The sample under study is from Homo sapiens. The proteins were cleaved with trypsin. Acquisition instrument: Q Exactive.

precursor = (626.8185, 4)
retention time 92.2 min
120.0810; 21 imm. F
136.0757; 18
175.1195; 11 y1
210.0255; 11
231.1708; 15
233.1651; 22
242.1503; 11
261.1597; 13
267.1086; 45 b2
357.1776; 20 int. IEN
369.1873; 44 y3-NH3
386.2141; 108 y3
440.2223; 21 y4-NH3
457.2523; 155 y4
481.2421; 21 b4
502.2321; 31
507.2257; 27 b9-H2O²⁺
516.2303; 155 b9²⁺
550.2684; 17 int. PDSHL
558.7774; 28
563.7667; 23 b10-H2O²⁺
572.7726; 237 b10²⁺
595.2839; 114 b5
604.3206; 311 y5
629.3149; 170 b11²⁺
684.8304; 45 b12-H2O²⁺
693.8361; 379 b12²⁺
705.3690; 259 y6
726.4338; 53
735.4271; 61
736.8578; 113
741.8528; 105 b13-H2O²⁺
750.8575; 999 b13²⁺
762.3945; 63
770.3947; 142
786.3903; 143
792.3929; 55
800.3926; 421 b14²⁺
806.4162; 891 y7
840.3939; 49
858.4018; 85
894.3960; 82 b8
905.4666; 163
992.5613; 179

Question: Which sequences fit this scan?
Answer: HETLNPDSHLIENVVTTFAPNR (prob. 99%)

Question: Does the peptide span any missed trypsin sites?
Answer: None were missed.

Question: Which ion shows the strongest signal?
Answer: For m/z 750.8575, the assignment is b13²⁺: the first 13 residues (HETLNPDSHLIEN), charge 2+.